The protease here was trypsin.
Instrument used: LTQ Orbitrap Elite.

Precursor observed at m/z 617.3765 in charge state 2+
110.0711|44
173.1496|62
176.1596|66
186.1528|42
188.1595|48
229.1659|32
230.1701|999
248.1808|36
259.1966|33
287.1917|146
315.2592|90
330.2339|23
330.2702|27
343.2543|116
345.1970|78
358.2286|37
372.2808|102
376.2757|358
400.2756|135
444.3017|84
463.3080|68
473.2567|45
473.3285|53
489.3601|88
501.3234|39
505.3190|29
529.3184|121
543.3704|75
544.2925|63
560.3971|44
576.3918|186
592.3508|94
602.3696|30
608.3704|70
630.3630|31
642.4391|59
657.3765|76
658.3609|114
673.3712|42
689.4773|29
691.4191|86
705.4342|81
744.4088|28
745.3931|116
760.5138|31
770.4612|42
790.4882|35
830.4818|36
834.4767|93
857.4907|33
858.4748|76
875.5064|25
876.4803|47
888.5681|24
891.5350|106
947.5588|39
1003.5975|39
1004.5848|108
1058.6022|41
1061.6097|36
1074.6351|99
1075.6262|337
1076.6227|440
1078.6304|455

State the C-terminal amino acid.
That is lysine (K).

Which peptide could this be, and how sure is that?
[+229.1629]-GIEESLK[+229.1629]
Probability correct: 99%

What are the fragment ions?
- 230.17: intact tag
- 259.20: a1
- 287.19: b1
- 372.28: a2
- 376.28: y1
- 400.28: b2
- 489.36: y2
- 501.32: a3
- 529.32: b3
- 576.39: y3
- 608.37: parent-H2O++
- 630.36: a4
- 658.36: b4
- 705.43: y4
- 745.39: b5
- 830.48: a6
- 834.48: y5
- 858.47: b6
- 947.56: y6

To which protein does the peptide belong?
Hydroxyacyl-coenzyme A dehydrogenase, mitochondrial (Hadh, Q9WVK7), residues 69 to 75.

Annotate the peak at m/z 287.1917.
The peak at m/z 287.1917 comes from b1, that is, the first residue (G), charge 1+.